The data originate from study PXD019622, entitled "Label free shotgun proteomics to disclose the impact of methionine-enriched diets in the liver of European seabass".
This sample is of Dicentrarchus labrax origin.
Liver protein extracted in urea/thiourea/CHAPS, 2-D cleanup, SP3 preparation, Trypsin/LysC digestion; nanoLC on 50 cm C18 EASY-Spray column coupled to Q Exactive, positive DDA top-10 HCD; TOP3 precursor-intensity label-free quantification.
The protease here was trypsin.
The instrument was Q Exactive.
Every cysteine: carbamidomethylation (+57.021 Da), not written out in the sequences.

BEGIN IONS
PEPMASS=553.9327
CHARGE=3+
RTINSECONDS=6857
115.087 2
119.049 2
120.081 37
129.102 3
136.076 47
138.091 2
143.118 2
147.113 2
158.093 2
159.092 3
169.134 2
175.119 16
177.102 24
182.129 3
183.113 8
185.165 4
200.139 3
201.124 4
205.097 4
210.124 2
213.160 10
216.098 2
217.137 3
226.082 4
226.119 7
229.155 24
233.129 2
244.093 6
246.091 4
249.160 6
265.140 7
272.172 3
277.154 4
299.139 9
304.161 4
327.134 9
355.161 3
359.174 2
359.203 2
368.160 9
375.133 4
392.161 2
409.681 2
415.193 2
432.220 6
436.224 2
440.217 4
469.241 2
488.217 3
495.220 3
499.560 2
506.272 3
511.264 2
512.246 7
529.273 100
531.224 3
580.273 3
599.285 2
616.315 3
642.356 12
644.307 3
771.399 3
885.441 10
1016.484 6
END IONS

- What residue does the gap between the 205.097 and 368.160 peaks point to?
  The two peaks differ by 163.063; this matches tyrosine (Y), residue mass 163.063.

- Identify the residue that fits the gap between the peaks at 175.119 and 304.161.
  The distance between the peaks is 129.042, which fits the residue mass of glutamate (E), 129.043.

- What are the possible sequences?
  GFYYLMNELPQER
Match probability: 99%

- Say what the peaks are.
  120.081 = immonium F, 136.076 = immonium Y, 158.093 = y(1)-NH3, 175.119 = y(1), 177.102 = a(2), 205.097 = b(2), 216.098 = int. NE-CO, 226.082 = int. NE-H2O, 226.119 = int. PQ, 244.093 = int. NE, 246.091 = int. MN, 249.160 = int. YL-CO, 265.140 = y(4)²⁺, 277.154 = int. YL, 299.139 = int. YY-CO, 304.161 = y(2), 327.134 = int. YY, 355.161 = int. PQE, 359.174 = int. LMN, 368.160 = b(3), 375.133 = int. MNE, 415.193 = y(3)-NH3, 432.220 = y(3), 440.217 = int. YYL, 488.217 = int. LMNE, 511.264 = y(4)-H2O, 512.246 = y(4)-NH3, 529.273 = y(4), 531.224 = b(4), 616.315 = a(5), 642.356 = y(5), 644.307 = b(5), 771.399 = y(6), 885.441 = y(7), 1016.484 = y(8)